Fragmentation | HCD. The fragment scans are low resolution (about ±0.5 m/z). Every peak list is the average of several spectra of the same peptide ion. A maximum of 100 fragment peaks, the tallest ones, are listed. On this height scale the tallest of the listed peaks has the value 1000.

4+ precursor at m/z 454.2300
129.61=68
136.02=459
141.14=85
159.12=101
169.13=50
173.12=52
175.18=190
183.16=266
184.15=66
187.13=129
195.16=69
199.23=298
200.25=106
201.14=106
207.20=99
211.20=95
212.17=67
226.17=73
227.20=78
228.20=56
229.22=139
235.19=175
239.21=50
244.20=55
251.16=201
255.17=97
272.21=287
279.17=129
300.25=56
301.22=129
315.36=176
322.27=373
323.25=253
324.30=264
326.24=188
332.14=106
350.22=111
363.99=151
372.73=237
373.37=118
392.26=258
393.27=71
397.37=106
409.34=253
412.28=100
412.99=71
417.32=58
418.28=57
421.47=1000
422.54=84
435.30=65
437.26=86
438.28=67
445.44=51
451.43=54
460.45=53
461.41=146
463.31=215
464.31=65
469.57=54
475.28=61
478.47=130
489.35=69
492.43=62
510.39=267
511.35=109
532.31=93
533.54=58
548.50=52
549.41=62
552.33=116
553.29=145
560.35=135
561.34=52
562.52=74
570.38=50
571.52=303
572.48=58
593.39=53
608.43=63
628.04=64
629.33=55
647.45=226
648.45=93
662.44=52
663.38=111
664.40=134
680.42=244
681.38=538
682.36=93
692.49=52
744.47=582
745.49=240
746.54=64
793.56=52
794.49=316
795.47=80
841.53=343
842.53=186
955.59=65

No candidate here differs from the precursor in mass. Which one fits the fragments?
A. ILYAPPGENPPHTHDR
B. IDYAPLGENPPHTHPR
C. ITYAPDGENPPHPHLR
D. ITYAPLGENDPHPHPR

Answer: B

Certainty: 0.99
Ion assignments: 136.02 = immonium Y, 175.18 = y1, 201.14 = a2, 211.20 = b2-H2O, 229.22 = b2, 272.21 = y2, 324.30 = y5++, 372.73 = y6++, 392.26 = b3, 393.27 = b3 isotope, 409.34 = y3, 421.47 = b8-H2O++ or y7++, 463.31 = b4, 464.31 = b4 isotope, 478.47 = y8++ or b9-H2O++, 492.43 = y4-H2O, 510.39 = y4, 511.35 = y4 isotope, 532.31 = a5, 560.35 = b5, 561.34 = b5 isotope, 571.52 = y10++, 628.04 = y11++, 647.45 = y5, 648.45 = y5 isotope, 744.47 = y6, 745.49 = y6 isotope, 793.56 = y14++, 841.53 = y7, 842.53 = y7 isotope, 955.59 = y8